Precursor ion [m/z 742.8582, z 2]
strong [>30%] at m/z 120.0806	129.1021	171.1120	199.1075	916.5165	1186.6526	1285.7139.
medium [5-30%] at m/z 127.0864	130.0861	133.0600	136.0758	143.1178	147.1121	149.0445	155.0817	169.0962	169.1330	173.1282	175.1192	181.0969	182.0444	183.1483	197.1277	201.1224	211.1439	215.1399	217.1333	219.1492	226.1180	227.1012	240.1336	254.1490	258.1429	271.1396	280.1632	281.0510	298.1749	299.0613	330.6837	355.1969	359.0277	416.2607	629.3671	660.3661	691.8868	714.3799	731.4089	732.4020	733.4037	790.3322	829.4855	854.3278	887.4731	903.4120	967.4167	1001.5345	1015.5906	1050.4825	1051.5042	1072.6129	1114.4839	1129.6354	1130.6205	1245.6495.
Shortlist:
* AVSIFIDM[+15.9949]DSTGGR (confidence 90%)
Modifications: oxidation on M8
Elemental formula: C62H101N17O23S
Backbone bonds with an ion: 6 of 13
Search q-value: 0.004
Measured neutral mass: 1483.702 Da
Order not fixed by the main ion series: A1-V2, D7-G13
Peak identities:
| m/z | ion |
|---|---|
| 175.1192 | y1 +R |
| 854.3278 | y8 |
| 967.4167 | y9 +I |
| 1114.4839 | y10 +F |
| 171.1120 | b2 +AV |
| 258.1429 | b3 +S |
| 790.3322 | y8-CH4SO |
| 903.4120 | y9-CH4SO |
| 1050.4825 | y10-CH4SO |
| 240.1336 | b3-H2O |
| 143.1178 | a2 |
| 120.0806 | imm. F |
Probably co-isolated: TPVGGGVSSLNVQLR (2+, m/z 742.41): b2 199.1075, b3 298.1749, b4 355.1969, y3 416.2607, y7 829.4855, y8 916.5165, y9 1015.5906, y10 1072.6129, y11 1129.6354, y12 1186.6526, y13 1285.7139

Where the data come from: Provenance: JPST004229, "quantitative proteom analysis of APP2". Species of origin: Arabidopsis thaliana. Proteolytic enzyme: trypsin. Acquisition: HCD on Orbitrap Exploris 480.